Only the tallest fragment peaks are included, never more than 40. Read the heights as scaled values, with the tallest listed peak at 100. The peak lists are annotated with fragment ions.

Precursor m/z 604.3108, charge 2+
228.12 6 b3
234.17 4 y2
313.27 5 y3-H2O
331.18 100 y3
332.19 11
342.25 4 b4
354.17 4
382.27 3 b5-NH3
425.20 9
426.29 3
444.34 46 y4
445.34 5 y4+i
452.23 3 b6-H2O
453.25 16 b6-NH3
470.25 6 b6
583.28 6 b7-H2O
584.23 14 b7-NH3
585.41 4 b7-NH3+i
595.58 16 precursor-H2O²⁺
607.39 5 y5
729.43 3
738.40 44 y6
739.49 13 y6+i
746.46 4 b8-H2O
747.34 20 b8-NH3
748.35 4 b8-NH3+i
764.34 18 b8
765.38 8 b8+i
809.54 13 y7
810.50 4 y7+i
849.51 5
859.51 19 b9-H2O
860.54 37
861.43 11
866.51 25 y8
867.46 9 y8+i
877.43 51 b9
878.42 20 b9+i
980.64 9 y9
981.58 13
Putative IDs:
1. GGLNGAMYLPSK (0.99)
Mods: none | Backbone bonds with an ion: 8 of 11 | From protein: Caprin family member 2 (Caprin2, A0ABK0M449) | Protein positions: 247-258 | Order taken from the database: G1-L3, S11-K12

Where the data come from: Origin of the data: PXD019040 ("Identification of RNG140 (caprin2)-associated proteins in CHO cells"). Material from Rattus norvegicus was analysed. Conditions of this sample: strain: CHO; material: cells; genotype: stable expression of RNG140-GFP; treatment: anti-GFP immunoprecipitation; extract: immunoprecipitate, in-gel trypsin digest. Protease for the digest: trypsin. Spectrometer: LTQ Orbitrap Elite. Expect fragment mass errors of up to 0.5 m/z.